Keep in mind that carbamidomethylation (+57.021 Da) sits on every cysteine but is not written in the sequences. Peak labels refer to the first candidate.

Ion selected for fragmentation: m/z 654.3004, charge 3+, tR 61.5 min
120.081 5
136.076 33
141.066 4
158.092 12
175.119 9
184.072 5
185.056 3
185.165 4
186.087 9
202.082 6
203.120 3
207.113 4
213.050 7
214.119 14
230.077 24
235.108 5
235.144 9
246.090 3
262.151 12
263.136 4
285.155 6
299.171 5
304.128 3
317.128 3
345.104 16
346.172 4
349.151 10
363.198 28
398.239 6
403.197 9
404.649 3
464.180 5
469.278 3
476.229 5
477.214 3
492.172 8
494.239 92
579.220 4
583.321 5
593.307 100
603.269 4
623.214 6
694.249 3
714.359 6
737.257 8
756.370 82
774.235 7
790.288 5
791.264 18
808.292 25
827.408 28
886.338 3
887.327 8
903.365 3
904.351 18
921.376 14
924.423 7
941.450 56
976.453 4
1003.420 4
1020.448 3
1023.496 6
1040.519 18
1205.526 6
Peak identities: [(175.119, "y1 +R"), (262.151, "y2 +S"), (363.198, "y3 +T"), (494.239, "y4 +M"), (593.307, "y5 +V"), (756.370, "y6 +Y"), (827.408, "y7 +A"), (941.450, "y8 +N"), (1040.519, "y9 +V"), (230.077, "b2 +ND"), (345.104, "b3 +D"), (492.172, "b4 +F"), (623.214, "b5 +M"), (737.257, "b6 +N"), (808.292, "b7 +A"), (921.376, "b8 +L"), (1020.448, "b9 +V"), (1205.526, "b11 +NA"), (158.092, "y1-NH3"), (346.172, "y3-NH3"), (476.229, "y4-H2O"), (477.214, "y4-NH3"), (924.423, "y8-NH3"), (1023.496, "y9-NH3"), (213.050, "b2-NH3"), (790.288, "b7-H2O"), (791.264, "b7-NH3"), (903.365, "b8-H2O"), (904.351, "b8-NH3"), (1003.420, "b9-NH3"), (202.082, "a2"), (464.180, "a4"), (186.087, "int. NA"), (207.113, "int. AY-CO"), (214.119, "int. VN"), (235.108, "int. AY"), (235.144, "int. YV-CO"), (246.090, "int. MN"), (263.136, "int. YV"), (285.155, "int. VNA"), (299.171, "int. NAL"), (317.128, "int. MNA"), (349.151, "int. NAY"), (398.239, "int. NALV"), (120.081, "immonium F"), (136.076, "immonium Y")]
Hits:
- NDDFMNALVNAYVMTSR (prob. 0.99)
Calculated mass: 1959.8819 Da
Precursor error: -1.3 ppm
Matched intensity: 90%
Bonds covered: 15 of 16
Protein: DDB1- and CUL4-associated factor 1 (DCAF1, Q9Y4B6)
Position in protein: 81-97
Organism: Homo sapiens
Neutral mass: 1959.879 Da

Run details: Sampled organism(s): Homo sapiens. Peptides were generated by digestion with trypsin. Precursor fragmentation: HCD.